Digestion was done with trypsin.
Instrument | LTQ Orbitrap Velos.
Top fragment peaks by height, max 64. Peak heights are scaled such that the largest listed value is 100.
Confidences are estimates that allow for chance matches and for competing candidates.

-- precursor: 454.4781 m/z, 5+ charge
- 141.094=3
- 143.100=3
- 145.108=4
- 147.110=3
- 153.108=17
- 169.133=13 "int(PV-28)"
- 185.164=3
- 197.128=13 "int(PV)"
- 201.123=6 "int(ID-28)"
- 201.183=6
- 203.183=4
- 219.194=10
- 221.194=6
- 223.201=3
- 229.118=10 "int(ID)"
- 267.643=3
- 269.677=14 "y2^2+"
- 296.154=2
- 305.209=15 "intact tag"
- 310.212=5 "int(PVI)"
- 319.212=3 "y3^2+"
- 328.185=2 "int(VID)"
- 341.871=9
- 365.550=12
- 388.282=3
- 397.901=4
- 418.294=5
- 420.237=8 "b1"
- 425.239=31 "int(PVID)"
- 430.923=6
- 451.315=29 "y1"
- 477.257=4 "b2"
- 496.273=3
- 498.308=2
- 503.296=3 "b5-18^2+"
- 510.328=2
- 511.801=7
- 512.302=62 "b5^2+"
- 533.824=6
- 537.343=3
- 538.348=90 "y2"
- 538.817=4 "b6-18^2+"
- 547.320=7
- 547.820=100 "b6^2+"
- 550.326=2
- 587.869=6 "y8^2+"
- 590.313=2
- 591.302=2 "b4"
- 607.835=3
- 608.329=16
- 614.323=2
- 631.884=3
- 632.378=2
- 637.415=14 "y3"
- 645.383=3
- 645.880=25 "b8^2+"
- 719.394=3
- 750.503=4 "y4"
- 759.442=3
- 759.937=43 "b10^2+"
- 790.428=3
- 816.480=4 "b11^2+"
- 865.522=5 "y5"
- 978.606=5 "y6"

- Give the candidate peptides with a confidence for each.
  (itraq8)-N(deam)GGGK(itraq8)APVIDLVSK(itraq8)
How sure: 99%

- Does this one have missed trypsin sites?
  Missed cleavage count: 1; located after K5.

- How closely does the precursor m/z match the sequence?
  Against the calculated m/z of 454.4796, the error is -3.3 ppm.

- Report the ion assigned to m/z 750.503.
  m/z 750.503 is y4: the last 4 residues (LVSK), charge 1+.

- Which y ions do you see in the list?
  y1, y2, y3, y4, y5, y6 and y8.